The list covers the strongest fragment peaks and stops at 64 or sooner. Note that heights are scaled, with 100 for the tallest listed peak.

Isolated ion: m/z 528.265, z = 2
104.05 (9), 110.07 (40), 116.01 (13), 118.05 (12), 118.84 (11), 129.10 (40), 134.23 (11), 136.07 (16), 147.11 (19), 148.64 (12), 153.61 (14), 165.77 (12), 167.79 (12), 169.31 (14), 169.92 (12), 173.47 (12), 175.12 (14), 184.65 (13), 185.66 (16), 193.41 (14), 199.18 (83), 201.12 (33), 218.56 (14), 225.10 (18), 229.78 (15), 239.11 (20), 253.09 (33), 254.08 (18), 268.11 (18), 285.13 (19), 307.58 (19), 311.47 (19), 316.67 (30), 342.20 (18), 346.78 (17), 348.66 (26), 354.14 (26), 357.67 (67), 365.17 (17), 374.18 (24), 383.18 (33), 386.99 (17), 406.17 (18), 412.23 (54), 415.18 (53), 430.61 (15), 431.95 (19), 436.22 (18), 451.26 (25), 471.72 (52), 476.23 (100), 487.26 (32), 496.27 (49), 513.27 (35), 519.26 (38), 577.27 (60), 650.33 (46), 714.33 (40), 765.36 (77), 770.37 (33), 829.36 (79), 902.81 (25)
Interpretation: IIDHTPM[Oxidation]GR
Match confidence: 0.99
Other possibilities: none found
Molecular formula: C44H74N14O14S; Theoretical neutral mass: 1054.5230 Da; Explained intensity: 58%; Bonds covered: 6 of 8; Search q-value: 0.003; Observed mass: 1054.515 Da
Annotated peaks:
- y1, 175.12
- y4, 476.23
- y5, 577.27
- y6, 714.33
- y6++, 357.67
- y7, 829.36
- y7++, 415.18
- y8++, 471.72
- b3, 342.20
- y4-CH4SO, 412.23
- y5-CH4SO, 513.27
- y6-CH4SO, 650.33
- y6-H2O++, 348.66
- y7-CH4SO, 765.36
- y7-CH4SO++, 383.18
- y7-H2O++, 406.17
- a2, 199.18
- prec-CH4SO++, 496.27
- prec-H2O++, 519.26
- DHT internal, 354.14
- immonium M, 104.05
- immonium H, 110.07

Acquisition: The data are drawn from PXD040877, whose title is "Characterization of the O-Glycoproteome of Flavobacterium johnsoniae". The biological source of the sample is Flavobacterium johnsoniae UW101. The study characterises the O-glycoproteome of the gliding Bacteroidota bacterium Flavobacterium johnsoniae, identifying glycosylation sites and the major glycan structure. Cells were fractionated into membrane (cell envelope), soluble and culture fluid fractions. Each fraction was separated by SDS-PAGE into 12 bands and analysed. Conditions of this sample: strain: UW101; material: soluble fraction; extract: SDS-PAGE gel bands, trypsin digest. The enzyme used for digestion was trypsin. Note that the instrument was Orbitrap Fusion Lumos.